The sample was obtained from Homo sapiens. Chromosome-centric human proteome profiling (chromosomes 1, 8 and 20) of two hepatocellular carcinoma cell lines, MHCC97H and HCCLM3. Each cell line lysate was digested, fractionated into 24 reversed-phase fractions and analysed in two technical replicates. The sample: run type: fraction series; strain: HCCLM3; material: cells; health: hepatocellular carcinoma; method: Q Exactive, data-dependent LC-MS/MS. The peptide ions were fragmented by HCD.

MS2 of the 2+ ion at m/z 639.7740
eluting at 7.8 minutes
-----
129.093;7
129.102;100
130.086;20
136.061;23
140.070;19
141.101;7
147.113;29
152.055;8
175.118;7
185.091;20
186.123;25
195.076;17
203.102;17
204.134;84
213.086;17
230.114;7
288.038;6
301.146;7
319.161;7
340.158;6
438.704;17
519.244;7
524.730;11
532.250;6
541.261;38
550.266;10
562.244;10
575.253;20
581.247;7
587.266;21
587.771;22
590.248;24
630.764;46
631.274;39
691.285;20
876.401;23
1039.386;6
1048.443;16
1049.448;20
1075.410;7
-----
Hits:
1. ETGDGKENEDGK 99%
Modified residues: none | Chemical formula: C49H79N15O25 | Calculated monoisotopic mass: 1277.5372 Da | Explained intensity: 62% | Cleavages seen: 8 of 11 | Organism: Homo sapiens | Order not shown by the fragments: G3-D4, G5-K6, N8-E9
Matched peaks: 147.113 [y1], 204.134 [y2], 319.161 [y3], 562.244 [y5], 691.285 [y6], 876.401 [y8], 438.704 [y8(2+)], 1048.443 [y10], 524.730 [y10(2+)], 575.253 [y11(2+)], 1075.410 [b10], 129.102 [y1-H2O], 130.086 [y1-NH3], 186.123 [y2-H2O], 301.146 [y3-H2O], 213.086 [b2-H2O], 203.102 [a2], 630.764 [parent-H2O(2+)], 1049.448 [y10 13C]